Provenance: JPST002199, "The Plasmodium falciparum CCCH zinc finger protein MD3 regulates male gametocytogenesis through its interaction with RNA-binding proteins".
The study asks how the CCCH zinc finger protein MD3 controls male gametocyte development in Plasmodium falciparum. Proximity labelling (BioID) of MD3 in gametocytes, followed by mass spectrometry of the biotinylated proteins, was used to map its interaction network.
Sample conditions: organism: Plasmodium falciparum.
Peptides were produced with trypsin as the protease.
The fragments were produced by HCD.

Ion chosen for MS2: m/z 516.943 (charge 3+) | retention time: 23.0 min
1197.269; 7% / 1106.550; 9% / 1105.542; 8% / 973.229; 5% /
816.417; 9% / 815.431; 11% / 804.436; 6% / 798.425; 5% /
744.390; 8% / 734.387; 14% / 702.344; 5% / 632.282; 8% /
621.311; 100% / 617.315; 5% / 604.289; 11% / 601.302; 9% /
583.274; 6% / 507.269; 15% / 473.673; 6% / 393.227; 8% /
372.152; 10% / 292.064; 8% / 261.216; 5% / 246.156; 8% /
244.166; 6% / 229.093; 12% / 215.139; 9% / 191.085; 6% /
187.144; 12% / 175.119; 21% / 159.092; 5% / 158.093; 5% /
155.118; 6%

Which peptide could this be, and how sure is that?
LTTKGENAINNFAR (prob. 99%)

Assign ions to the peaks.
y1 175.12
y2 246.16
y3 393.23
y4 507.27
y5 621.31
y10 1105.54
y11^2 617.32
b2 215.14
b7 744.39
b8 815.43
y1-NH3 158.09
y5-NH3 604.29
a2 187.14
NN internal 229.09
GENA internal 372.15
y10 isotope 1106.55

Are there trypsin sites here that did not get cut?
Missed cleavage count: 1; located after K4.